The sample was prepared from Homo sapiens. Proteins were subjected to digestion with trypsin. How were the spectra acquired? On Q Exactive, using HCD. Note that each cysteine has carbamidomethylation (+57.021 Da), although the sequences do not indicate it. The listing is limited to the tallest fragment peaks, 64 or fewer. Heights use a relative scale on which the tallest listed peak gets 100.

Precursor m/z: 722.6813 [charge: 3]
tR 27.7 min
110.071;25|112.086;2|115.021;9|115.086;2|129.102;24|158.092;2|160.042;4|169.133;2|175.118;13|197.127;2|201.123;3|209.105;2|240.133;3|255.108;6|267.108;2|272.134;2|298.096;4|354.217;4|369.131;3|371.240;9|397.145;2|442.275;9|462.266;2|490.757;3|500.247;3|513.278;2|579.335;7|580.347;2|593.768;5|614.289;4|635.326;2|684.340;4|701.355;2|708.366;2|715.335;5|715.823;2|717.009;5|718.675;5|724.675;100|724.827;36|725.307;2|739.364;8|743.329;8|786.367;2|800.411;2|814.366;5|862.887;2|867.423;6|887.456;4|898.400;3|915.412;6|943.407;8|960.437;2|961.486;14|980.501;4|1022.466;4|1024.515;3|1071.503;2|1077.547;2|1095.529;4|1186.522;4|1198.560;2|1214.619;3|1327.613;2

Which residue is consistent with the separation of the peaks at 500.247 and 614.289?
The gap equals 114.042 and corresponds to asparagine (N), which has a residue mass of 114.043.

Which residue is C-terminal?
R (arginine).

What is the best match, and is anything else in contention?
DRVENEAEKDLQCHAPVR
Certainty: secure, 99%
Close rivals: n/a

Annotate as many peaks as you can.
110.071 (immonium H), 175.118 (y1+), 442.275 (y4+), 371.240 (y3+), 739.364 (y6+), 743.329 (b6+), 943.407 (b8+), 579.335 (y5+), 255.108 (b2-NH3+), 867.423 (y7+), 915.412 (a8+), 715.335 (a6+), 717.009 (parent-NH3+++), 593.768 (b10++), 814.366 (b7+), 1095.529 (y9+), 980.501 (y8+), 614.289 (b5+), 684.340 (y17+++), 1186.522 (b10+), 898.400 (b15++), 490.757 (y8++), 500.247 (b4+), 369.131 (int(CHA)), 786.367 (a7+), 272.134 (b2+), 862.887 (b14++), 1071.503 (b9+), 158.092 (y1-NH3+), 112.086 (immonium R-NH3)